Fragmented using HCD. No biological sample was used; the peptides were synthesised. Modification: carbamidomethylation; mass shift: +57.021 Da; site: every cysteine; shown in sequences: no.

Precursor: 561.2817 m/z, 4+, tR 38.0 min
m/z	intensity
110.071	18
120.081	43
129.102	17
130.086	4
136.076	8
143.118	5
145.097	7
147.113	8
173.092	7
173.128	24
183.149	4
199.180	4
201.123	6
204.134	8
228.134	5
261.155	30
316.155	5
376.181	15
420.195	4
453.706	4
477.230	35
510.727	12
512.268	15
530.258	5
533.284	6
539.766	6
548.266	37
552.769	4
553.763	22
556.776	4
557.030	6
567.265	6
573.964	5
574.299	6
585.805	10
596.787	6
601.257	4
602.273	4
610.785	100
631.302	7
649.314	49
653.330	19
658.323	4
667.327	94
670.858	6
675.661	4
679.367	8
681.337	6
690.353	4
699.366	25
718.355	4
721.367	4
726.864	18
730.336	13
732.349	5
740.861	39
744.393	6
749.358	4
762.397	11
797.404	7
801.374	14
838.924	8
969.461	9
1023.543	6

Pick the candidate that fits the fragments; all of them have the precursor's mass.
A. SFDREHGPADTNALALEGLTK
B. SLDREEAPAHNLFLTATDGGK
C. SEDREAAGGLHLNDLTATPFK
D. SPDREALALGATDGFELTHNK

Which one? B, SLDREEAPAHNLFLTATDGGK.

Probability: 0.99
Identified fragments:
b_11^2 610.785
b_12^2 667.327
y_7 649.314
F immonium 120.081
b_13^2 740.861
y_6 548.266
y_5 477.230
y_3 261.155
a_2 173.128
b_10^2 553.763
H immonium 110.071
y_1-18 129.102
y_4 376.181
b_7 801.374
b_6 730.336
y_8 762.397
b_9 969.461
y_1 147.113
y_2 204.134
b_15-18^2 838.924
internal TA 173.092
b_14^2 797.404
internal TA-28 145.097
y_7-18 631.302
y_19^3 681.337
prec-17^4 557.030
internal PAHNL 533.284
b_2 201.123
y_8-18 744.393
y_6-18 530.258
internal NL 228.134
b_13-17^2 732.349
y_14^2 721.367
internal PAHN 420.195
b_12-18^2 658.323
y_1-17 130.086
b_11-17^2 602.273
prec-18^4 556.776